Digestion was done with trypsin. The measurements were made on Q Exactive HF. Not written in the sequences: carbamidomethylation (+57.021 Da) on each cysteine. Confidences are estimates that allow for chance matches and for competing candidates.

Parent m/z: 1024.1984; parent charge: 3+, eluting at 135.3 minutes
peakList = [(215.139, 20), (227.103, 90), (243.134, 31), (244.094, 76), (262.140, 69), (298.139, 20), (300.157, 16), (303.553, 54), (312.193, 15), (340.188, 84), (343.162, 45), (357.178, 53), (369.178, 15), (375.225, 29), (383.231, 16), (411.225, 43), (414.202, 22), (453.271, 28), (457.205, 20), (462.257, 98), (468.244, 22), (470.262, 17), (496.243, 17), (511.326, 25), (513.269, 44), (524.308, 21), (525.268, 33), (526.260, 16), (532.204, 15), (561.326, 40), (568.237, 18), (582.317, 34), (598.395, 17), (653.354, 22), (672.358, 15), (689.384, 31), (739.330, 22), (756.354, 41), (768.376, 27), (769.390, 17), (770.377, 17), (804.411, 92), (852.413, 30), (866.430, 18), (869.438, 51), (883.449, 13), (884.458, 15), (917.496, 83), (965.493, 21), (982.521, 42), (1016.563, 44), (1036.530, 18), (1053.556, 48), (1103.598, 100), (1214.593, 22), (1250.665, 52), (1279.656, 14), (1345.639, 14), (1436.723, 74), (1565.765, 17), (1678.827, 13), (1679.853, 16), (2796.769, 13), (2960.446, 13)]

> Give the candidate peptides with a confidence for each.
AVENVNEIIAPEIIEGEFSVLDQVSIDK, 0.99

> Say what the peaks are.
EI-CO internal at 215.139; PE internal at 227.103; EI internal at 243.134; EN internal at 244.094; y2 at 262.140; APE internal at 298.139; b3 at 300.157; PEI internal at 340.188; VEN internal at 343.162; NEI internal at 357.178; y3 at 375.225; IAPE internal at 411.225; b4 at 414.202; PEII internal at 453.271; ENVN internal at 457.205; y4 at 462.257; NEII internal at 470.262; b5-NH3 at 496.243; b5 at 513.269; y5 at 561.326; PEIIE internal at 582.317; y6-NH3 at 672.358; y6 at 689.384; b7-NH3 at 739.330; b7 at 756.354; y7 at 804.411; b8-NH3 at 852.413; b8 at 869.438; y8 at 917.496; b9-NH3 at 965.493; b9 at 982.521; y9 at 1016.563; b10-NH3 at 1036.530; b10 at 1053.556; y10 at 1103.598; y11 at 1250.665; b12 at 1279.656; y13 at 1436.723; y14 at 1565.765

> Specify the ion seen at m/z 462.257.
The ion at m/z 462.257 is y4, corresponding to the last 4 residues (SIDK), charge 1+.

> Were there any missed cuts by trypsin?
There are none.

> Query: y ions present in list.
y2, y3, y4, y5, y6, y7, y8, y9, y10, y11, y13 and y14.

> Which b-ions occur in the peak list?
b3, b4, b5, b7, b8, b9, b10 and b12.